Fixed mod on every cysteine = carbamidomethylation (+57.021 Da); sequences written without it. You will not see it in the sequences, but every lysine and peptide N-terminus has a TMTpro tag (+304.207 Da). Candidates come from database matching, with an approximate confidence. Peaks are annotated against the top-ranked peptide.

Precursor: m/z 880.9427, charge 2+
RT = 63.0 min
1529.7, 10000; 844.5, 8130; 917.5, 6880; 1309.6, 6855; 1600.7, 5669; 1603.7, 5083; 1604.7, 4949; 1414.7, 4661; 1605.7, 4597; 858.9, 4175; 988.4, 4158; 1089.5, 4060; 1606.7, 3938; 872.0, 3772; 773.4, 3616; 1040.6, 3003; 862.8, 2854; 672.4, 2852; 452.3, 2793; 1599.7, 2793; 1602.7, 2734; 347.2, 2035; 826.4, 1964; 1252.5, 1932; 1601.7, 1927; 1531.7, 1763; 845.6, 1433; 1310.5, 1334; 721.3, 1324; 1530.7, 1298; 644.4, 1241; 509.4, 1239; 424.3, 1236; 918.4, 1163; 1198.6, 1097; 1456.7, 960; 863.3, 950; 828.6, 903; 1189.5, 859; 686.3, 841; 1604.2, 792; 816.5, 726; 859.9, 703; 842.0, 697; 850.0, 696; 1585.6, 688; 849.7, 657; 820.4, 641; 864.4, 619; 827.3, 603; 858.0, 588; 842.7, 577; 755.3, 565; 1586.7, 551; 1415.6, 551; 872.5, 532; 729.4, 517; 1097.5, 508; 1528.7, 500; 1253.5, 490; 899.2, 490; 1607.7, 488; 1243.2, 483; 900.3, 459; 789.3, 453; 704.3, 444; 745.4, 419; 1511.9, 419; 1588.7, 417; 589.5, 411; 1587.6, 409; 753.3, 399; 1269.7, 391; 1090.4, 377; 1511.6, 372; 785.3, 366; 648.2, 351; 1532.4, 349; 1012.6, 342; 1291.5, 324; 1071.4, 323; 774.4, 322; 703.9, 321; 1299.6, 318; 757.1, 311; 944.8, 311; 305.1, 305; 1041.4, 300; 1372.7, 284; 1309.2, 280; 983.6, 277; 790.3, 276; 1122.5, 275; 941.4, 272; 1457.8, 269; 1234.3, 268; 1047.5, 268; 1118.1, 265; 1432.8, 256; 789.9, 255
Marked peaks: y3 (347.2), a1 (424.3), b1 (452.3), b2 (509.4), a3 (644.4), b3 (672.4), y7-NH3 (704.3), y7 (721.3), a4 (745.4), b4-H2O (755.3), b4 (773.4), b4 M+1 (774.4), a5 (816.5), y8 (820.4), b5-H2O (826.4), b5-H2O M+1 (827.3), b5 (844.5), b5 M+1 (845.6), prec-H2O²⁺ (872.0), y9 (917.5), y9 M+1 (918.4), b6 (941.4), y10 (988.4), a7 (1012.6), b7 (1040.6), b7 M+1 (1041.4), y11-H2O (1071.4), y11 (1089.5), y11 M+1 (1090.4), b8 (1097.5), b9 (1198.6), y12 (1252.5), y12 M+1 (1253.5), y13-H2O (1291.5), b10 (1299.6), y13 (1309.6), y13 M+1 (1310.5), b11 (1414.7), b11 M+1 (1415.6), b12 (1529.7), b12 M+1 (1530.7), b13 (1586.7), b13 M+1 (1587.6)
Likeliest peptide: FGYTAPVGTTDDGR [very high, 99%]
Calculated mass: 1759.8702 Da
Precursor mass error: +0.4 ppm
Intensity explained: 58%
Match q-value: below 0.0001
Protein match: Putative terminal protein (KY5_0003, A0A291Q087)
Precursor neutral mass: 1759.871 Da
Residues whose order the peaks leave open: none

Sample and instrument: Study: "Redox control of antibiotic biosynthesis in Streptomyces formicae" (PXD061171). This one is from Streptomyces formicae. Sample conditions: material: whole-cell biomass; medium: SFM agar; time: 5 days growth. Enzyme used for proteolysis: trypsin. Instrument = Orbitrap Eclipse; fragmentation = CID. Expect fragment mass errors of up to 0.5 m/z.